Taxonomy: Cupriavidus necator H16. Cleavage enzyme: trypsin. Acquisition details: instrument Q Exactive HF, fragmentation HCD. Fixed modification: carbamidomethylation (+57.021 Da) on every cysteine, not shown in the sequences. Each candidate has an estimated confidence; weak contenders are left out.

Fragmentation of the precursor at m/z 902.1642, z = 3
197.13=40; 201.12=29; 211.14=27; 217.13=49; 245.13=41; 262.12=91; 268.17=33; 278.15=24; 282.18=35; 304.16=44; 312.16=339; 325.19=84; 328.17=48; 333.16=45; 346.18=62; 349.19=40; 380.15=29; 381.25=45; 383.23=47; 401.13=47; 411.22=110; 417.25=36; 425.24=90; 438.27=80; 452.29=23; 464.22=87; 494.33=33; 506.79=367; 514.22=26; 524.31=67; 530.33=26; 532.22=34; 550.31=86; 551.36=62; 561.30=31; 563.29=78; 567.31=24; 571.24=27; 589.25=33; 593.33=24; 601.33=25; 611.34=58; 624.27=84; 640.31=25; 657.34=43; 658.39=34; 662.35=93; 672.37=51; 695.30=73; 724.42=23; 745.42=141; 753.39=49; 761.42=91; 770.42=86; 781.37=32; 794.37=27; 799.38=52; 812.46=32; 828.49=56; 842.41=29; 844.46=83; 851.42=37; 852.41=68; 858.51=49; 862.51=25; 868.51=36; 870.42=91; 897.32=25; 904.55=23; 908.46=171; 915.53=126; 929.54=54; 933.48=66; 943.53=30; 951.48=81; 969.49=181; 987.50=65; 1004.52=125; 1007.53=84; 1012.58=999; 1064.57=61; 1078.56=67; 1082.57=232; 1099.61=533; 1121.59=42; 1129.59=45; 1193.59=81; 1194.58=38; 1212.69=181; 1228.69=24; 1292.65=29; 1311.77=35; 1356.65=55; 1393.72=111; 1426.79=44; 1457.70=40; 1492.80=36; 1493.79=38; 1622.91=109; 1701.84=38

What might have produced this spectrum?
ESSDLGPLAVLPVDVLSPGLSQLLER
P(correct): 0.99

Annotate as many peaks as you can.
internal-PV 197.13
internal-LS 201.12
internal-PL 211.14
internal-LGP 268.17
internal-PLA 282.18
y2 304.16
internal-PVD 312.16
internal-LGPL 381.25
b4-H2O 401.13
internal-PVDV 411.22
y3 417.25
internal-LPVD 425.24
internal-PLAVL 494.33
y9(2+) 506.79
b5-H2O 514.22
internal-PVDVL 524.31
y4 530.33
b5 532.22
y10(2+) 550.31
b6-H2O 571.24
b6 589.25
internal-PVDVLS 611.34
y5 658.39
y6 745.42
b8-H2O 781.37
b8 799.38
b9-H2O 852.41
y7 858.51
y16(2+) 868.51
b9 870.42
y8 915.53
b10-H2O 951.48
b10 969.49
y9 1012.58
b11-H2O 1064.57
b11 1082.57
y10 1099.61
y11 1212.69
y12 1311.77
b14 1393.72
y13 1426.79
b15 1492.80
b15 M+1 1493.79
y15 1622.91

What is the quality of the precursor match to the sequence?
The calculated m/z equals 902.1638; accordingly, the error equals +0.5 ppm.

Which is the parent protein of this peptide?
Anthranilate phosphoribosyltransferase (trpD2, Q0KER4), residues 176 to 201; the same sequence is also encoded elsewhere (other genes: 1).